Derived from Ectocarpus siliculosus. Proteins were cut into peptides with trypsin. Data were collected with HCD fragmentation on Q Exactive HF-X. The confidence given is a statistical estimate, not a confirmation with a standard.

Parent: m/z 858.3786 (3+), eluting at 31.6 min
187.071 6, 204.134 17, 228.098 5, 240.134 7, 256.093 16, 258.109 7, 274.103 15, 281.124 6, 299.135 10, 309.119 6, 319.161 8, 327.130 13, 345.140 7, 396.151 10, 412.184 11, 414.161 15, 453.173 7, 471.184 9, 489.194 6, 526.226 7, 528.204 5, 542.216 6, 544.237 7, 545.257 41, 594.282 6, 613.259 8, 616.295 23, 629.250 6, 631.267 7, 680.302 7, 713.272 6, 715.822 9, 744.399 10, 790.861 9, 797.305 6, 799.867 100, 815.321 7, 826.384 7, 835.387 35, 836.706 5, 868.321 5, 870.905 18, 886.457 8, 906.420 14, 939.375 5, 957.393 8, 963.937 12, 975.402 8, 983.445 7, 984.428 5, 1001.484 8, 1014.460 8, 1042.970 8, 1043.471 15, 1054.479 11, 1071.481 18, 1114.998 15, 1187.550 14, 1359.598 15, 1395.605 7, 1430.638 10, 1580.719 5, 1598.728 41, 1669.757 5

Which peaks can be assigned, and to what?
* 187.071 = b2
* 204.134 = y2
* 240.134 = int. AAP
* 256.093 = b3-H2O
* 258.109 = int. DAA
* 274.103 = b3
* 319.161 = y3
* 327.130 = b4-H2O
* 345.140 = b4
* 412.184 = int. PAAGD
* 414.161 = b5-H2O
* 471.184 = b6-H2O
* 489.194 = b6
* 528.204 = b7-H2O
* 545.257 = y5
* 594.282 = y12²⁺
* 616.295 = y6
* 629.250 = b8-H2O
* 680.302 = y14²⁺
* 715.822 = y15²⁺
* 790.861 = y17-H2O²⁺
* 799.867 = y17²⁺
* 815.321 = b10-H2O
* 826.384 = y18-H2O²⁺
* 835.387 = y18²⁺
* 870.905 = y19²⁺
* 886.457 = y9
* 906.420 = y20²⁺
* 957.393 = b12-H2O
* 963.937 = y21²⁺
* 975.402 = b12
* 1001.484 = y10
* 1014.460 = y22²⁺
* 1042.970 = y23²⁺
* 1043.471 = y23²⁺+i
* 1071.481 = y24²⁺
* 1114.998 = y25²⁺
* 1187.550 = y12
* 1359.598 = y14
* 1430.638 = y15
* 1580.719 = y17-H2O
* 1598.728 = y17
* 1669.757 = y18

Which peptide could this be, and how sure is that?
EGSASGGTDAAAPAAGDGEDAAKAPEDGK 99%

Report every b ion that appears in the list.
b2, b3, b4, b6 and b12.